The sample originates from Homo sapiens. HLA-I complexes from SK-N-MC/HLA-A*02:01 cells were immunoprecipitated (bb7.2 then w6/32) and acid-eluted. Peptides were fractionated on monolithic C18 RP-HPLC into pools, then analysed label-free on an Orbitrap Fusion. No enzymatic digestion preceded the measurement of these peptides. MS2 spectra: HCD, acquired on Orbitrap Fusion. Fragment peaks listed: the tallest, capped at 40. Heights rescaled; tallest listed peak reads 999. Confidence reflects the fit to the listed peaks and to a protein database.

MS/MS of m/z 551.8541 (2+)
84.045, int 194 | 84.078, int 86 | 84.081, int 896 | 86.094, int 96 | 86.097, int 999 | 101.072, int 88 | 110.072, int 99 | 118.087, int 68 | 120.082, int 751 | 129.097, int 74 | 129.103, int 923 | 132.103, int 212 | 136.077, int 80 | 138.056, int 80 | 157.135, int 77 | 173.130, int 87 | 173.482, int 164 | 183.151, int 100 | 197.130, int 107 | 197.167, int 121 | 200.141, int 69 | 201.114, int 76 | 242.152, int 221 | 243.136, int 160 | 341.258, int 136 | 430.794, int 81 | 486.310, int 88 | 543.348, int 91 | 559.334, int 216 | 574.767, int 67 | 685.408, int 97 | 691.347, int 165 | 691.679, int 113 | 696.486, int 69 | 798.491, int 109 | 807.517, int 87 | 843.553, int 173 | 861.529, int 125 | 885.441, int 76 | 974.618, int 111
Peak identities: {"84.045": "imm. Q-NH3", "84.081": "imm. K-NH3", "86.097": "imm. L/I", "101.072": "imm. Q", "120.082": "imm. F", "132.103": "y1", "242.152": "y2-H2O", "243.136": "y2-NH3", "341.258": "b3", "486.310": "b8 2+", "543.348": "p-NH3 2+", "696.486": "b6", "843.553": "b7", "861.529": "y7", "974.618": "y8"}
Likeliest peptide: KLVKNLFQL
Confidence: firm
Also possible: nothing close
Formula: C53H91N13O12
Calculated mass: 1101.6910 Da
Precursor error: +2.4 ppm
Bonds covered: 6 of 8
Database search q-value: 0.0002
Species: Homo sapiens
Observed mass: 1101.694 Da
Order not fixed by the main ion series: K4-L6